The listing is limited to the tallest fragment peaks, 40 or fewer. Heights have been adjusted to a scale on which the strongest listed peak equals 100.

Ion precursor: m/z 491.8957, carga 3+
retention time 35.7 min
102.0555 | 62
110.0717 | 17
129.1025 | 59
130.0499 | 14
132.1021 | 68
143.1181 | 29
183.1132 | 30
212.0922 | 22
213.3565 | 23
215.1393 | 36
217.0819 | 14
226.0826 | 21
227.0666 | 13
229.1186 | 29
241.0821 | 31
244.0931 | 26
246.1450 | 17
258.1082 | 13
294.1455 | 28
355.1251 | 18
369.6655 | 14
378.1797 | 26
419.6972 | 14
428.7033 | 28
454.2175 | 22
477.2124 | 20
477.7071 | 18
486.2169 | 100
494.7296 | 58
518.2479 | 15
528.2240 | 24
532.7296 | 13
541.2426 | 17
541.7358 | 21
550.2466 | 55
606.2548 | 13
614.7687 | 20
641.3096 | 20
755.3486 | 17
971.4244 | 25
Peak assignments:
* 132.1021 = y1 +L
* 246.1450 = y2 +N
* 528.2240 = b4
* 641.3096 = b5 +L
* 755.3486 = b6 +N
* 378.1797 = b6^2
* 428.7033 = b7^2 +T
* 971.4244 = b8 +D
* 486.2169 = b8^2
* 550.2466 = b9^2 +Q
* 614.7687 = b10^2 +E
* 229.1186 = y2-NH3
* 369.6655 = b6-NH3^2
* 419.6972 = b7-H2O^2
* 477.2124 = b8-H2O^2
* 477.7071 = b8-NH3^2
* 541.2426 = b9-H2O^2
* 541.7358 = b9-NH3^2
* 606.2548 = b10-NH3^2
* 217.0819 = int TD
* 244.0931 = int DQ
* 258.1082 = int QE
* 102.0555 = E immonium
* 110.0717 = H immonium
Interpretation: KM[Oxidation]HDLNTDQENL
Reliability: 0.99
Molecular formula: C59H96N18O24S
Calculated mass: 1472.6566 Da
Matched intensity: 61%
Backbone bonds with an ion: 8 of 11

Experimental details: The sample comes from Homo sapiens. Conditions of this sample: strain: HAP1; material: cultured cells; extract: HLA class I immunopeptides (W6/32 immunoprecipitation). There was no protease digestion in this experiment. Recorded with HCD fragmentation (instrument: Q Exactive HF).